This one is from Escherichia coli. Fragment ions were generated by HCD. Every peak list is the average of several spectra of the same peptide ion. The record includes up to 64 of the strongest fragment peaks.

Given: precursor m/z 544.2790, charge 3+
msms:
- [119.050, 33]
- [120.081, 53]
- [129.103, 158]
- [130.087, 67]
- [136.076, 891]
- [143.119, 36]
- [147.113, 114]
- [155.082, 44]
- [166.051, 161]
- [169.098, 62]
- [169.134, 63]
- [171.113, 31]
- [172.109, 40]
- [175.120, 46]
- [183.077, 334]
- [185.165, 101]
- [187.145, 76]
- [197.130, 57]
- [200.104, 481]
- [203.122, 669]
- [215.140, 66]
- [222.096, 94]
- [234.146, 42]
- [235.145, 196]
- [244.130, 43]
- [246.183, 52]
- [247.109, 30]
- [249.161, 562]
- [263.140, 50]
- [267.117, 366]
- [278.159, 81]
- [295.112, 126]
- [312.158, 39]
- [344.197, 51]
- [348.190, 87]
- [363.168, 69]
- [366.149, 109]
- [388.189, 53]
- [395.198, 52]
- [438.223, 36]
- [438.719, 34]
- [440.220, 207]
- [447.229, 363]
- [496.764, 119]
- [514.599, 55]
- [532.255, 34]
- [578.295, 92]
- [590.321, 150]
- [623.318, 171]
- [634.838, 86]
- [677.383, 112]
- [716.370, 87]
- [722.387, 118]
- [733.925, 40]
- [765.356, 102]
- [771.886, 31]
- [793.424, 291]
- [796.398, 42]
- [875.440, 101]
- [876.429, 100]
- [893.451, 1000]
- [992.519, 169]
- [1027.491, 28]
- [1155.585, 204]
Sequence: AQYLYVPYRDQSK [0.99]
Mods: none; Theoretical neutral mass: 1629.8151 Da; Backbone bonds with an ion: 8 of 12; Residues the ladder does not order: A1-Q2, Y8-Q11
Assignments: y1 +K (147.113); y2 +S (234.146); y6 (796.398); y7 +P (893.451); y7 2+ (447.229); y8 +V (992.519); y8 2+ (496.764); y9 +Y (1155.585); y9 2+ (578.295); y10 2+ +L (634.838); y11 2+ +Y (716.370); b2 +AQ (200.104); b3 +Y (363.168); y1-H2O (129.103); y1-NH3 (130.087); y3-H2O (344.197); y7-H2O (875.440); y7-NH3 (876.429); y7-H2O 2+ (438.223); y7-NH3 2+ (438.719); y12-NH3 2+ (771.886); b2-NH3 (183.077); a2 (172.109); int VP-CO (169.134); int VP (197.130); int YV-CO (235.145); int YV (263.140); int YLY (440.220); int PYRD (532.255); Imm-Y (136.076)